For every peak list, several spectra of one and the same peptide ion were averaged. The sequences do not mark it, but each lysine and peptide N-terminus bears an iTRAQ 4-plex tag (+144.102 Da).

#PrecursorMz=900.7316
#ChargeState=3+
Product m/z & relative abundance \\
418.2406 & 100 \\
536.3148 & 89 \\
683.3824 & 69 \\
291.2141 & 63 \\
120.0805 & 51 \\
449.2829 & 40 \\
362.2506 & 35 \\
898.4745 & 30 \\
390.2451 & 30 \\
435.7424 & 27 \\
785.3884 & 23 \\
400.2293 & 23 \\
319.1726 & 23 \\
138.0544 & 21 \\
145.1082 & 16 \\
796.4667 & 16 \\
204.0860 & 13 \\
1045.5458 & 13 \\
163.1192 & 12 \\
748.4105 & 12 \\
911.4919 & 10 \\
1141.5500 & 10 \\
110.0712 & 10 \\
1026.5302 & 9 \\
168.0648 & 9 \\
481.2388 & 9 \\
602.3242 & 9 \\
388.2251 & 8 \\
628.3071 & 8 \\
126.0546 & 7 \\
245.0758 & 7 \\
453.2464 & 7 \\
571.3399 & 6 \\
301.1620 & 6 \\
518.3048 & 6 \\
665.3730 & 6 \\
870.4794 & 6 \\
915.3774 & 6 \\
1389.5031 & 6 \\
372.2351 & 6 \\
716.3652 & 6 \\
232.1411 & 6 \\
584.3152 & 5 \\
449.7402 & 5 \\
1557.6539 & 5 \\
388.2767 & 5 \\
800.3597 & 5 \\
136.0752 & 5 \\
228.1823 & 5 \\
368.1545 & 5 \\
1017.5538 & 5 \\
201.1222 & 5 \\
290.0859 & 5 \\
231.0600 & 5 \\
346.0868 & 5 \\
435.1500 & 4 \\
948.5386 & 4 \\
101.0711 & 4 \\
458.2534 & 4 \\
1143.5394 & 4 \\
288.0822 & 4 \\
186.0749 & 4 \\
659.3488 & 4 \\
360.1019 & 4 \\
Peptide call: SSVPSGGS[+79.9663]LFGDDEDDDLFSSAK
Match confidence: almost certain
Other candidates: none
Molecular formula: C106[13C]6H171N26[15N]2O47P; Intensity explained: 75%; Backbone bonds with an ion: 15 of 22; From protein: WASH complex subunit 2 (Washc2, Q6PGL7); Residues the ladder does not order: P4-S5, S8-F10, G11-E14
What each peak is: [(291.2141, "y(1)"), (362.2506, "y(2)"), (449.2829, "y(3)"), (536.3148, "y(4)"), (683.3824, "y(5)"), (796.4667, "y(6)"), (911.4919, "y(7)"), (1141.5500, "y(9)"), (1557.6539, "y(13)"), (232.1411, "b(1)"), (319.1726, "b(2)"), (418.2406, "b(3)"), (602.3242, "b(5)"), (659.3488, "b(6)"), (716.3652, "b(7)"), (518.3048, "y(4)-H2O"), (665.3730, "y(5)-H2O"), (301.1620, "b(2)-H2O"), (400.2293, "b(3)-H2O"), (584.3152, "b(5)-H2O"), (785.3884, "b(8)-H3PO4"), (898.4745, "b(9)-H3PO4"), (1045.5458, "b(10)-H3PO4"), (390.2451, "a(3)"), (231.0600, "internal-DD"), (245.0758, "internal-DE"), (288.0822, "internal-GDD"), (346.0868, "internal-DDD"), (360.1019, "internal-DDE"), (435.1500, "internal-FGDD"), (120.0805, "imm F"), (145.1082, "whole tag")]

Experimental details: In terms of species, the sample is from Mus musculus. Fragmentation type: HCD.